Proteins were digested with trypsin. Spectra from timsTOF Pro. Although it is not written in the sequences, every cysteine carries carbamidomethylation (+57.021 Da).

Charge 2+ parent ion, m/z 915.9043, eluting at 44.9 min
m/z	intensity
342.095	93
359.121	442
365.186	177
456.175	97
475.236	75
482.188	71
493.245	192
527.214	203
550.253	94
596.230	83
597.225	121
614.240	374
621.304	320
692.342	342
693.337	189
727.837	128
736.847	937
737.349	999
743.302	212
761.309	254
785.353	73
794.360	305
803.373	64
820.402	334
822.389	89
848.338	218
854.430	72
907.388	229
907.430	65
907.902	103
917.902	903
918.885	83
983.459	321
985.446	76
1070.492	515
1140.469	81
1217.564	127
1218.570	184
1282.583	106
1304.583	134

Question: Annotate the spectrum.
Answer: 737.349: y13++ iso1, 736.847: y13++, 1070.492: y9, 359.121: b3, 614.240: b6, 692.342: y6, 820.402: y7, 983.459: y8, 621.304: y5, 794.360: y14++, 761.309: b7, 907.388: precursor-NH3++, 848.338: b8, 743.302: b7-H2O, 527.214: b5, 493.245: y4, 1218.570: y10 iso1, 365.186: y3, 1304.583: y11, 727.837: y13-H2O++, 1217.564: y10, 597.225: b6-NH3, 456.175: b4, 342.095: b3-NH3, 596.230: b6-H2O, 475.236: y4-H2O, 785.353: y14-H2O++, 803.373: y7-NH3

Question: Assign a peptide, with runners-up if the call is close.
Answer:
1. DQDPASFSYQAQQSMK, probability 0.99

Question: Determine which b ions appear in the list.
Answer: b3, b4, b5, b6, b7 and b8.